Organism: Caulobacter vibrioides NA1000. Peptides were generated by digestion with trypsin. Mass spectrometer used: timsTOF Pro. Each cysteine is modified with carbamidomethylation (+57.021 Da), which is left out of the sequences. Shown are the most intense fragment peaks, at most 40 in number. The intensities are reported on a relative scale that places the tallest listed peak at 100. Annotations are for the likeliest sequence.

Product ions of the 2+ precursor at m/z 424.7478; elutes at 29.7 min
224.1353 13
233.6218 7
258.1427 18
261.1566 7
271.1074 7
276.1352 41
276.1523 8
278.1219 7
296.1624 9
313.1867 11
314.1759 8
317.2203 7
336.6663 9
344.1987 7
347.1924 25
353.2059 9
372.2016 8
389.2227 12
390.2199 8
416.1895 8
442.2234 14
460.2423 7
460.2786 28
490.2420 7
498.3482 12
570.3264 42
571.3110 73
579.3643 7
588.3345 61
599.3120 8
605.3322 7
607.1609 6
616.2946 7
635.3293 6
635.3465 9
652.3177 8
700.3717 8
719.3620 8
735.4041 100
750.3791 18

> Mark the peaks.
276.1523: y2 +EK
347.1924: y3 +A
460.2786: y4 +I
588.3345: y5 +Q
735.4041: y6 +F
261.1566: b2 +LF
389.2227: b3 +Q
258.1427: y2-H2O
570.3264: y5-H2O
571.3110: y5-NH3
276.1352: int. FQ
313.1867: int. QIA

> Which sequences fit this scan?
#1 LFQIAEK (prob. 0.99)